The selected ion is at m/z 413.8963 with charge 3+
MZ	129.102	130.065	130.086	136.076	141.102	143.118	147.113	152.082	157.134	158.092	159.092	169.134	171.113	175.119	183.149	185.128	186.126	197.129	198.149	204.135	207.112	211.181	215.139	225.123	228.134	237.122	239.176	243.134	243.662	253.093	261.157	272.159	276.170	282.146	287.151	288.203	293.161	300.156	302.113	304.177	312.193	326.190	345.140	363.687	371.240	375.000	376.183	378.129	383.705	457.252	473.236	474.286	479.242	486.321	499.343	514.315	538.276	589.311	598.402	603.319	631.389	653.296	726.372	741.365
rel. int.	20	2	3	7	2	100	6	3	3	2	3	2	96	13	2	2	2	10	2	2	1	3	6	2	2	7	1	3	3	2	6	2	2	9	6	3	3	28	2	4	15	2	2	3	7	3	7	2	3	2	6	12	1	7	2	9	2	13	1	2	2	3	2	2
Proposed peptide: FRPLHDWLR (0.99)
Chemical formula: C59H86N18O12; Calculated monoisotopic mass: 1238.6673 Da; Error: -0.2 ppm; Intensity explained: 17%; Cleavages seen: 6 of 8; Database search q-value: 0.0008; Species: Bombyx mori; Observed mass: 1238.667 Da
Explained peaks: 158.092 = y1-NH3, 159.092 = imm(W), 175.119 = y1, 287.151 = b2-NH3, 288.203 = y2, 304.177 = b2, 326.190 = b5++, 363.687 = y5++, 383.705 = b6++, 457.252 = y3-NH3, 474.286 = y3, 486.321 = a4, 514.315 = b4, 589.311 = y4, 726.372 = y5

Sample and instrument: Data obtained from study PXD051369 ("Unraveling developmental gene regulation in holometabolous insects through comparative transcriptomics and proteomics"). Organism: Bombyx mori. The sample: material: whole animal; time: egg, freshly laid (white); stage: egg. enzyme=trypsin. Instrument: Orbitrap Exploris 480 (fragmentation by HCD).